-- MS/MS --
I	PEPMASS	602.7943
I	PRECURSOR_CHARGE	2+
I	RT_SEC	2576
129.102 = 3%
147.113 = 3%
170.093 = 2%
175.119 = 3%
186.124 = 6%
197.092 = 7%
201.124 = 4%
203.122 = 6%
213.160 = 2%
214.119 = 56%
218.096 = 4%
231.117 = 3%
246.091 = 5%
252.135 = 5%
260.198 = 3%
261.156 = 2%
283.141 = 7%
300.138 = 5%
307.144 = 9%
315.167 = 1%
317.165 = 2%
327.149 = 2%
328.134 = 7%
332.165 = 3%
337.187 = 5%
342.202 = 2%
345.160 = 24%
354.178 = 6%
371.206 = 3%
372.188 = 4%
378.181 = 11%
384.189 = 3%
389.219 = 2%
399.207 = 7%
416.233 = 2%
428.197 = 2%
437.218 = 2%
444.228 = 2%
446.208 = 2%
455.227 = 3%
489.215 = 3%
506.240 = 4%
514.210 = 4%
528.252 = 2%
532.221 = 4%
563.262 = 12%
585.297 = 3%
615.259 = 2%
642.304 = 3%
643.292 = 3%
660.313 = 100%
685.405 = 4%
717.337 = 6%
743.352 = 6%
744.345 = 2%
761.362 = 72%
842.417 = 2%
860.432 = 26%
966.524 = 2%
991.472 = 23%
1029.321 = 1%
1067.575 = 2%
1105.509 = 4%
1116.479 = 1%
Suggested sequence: VNMVTPGQAC(+57.02)K (confidence 99%)
Formula: C49H85N15O16S2 | Monoisotopic mass: 1203.5740 Da | Intensity explained: 84% | Backbone bonds with an ion: 10 of 10 | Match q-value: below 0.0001 | Source protein: Fructose-bisphosphate aldolase (g.28722, A0A1B6FL84) | Location: 232-242 | Residues whose order the peaks leave open: none
Fragment annotation:
  129.102 y1-H2O
  147.113 y1
  186.124 a2
  197.092 b2-NH3
  201.124 int VT
  203.122 int MV-CO
  214.119 b2
  218.096 int NM-CO
  231.117 int MV
  246.091 int NM
  283.141 int PGQ
  307.144 y2
  317.165 a3
  327.149 b3-H2O
  328.134 b3-NH3
  332.165 int MVT
  345.160 b3
  354.178 int PGQA
  378.181 y3
  384.189 int TPGQ
  416.233 a4
  444.228 b4
  446.208 int NMVT
  489.215 y4-NH3
  506.240 y4
  514.210 int PGQAC(+57.02)
  528.252 b5-NH3
  563.262 y5
  643.292 y6-NH3
  660.313 y6
  743.352 y7-H2O
  761.362 y7
  842.417 y8-H2O
  860.432 y8
  991.472 y9
  1105.509 y10

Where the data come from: Proteins were digested with trypsin. Spectra from Orbitrap Fusion Lumos.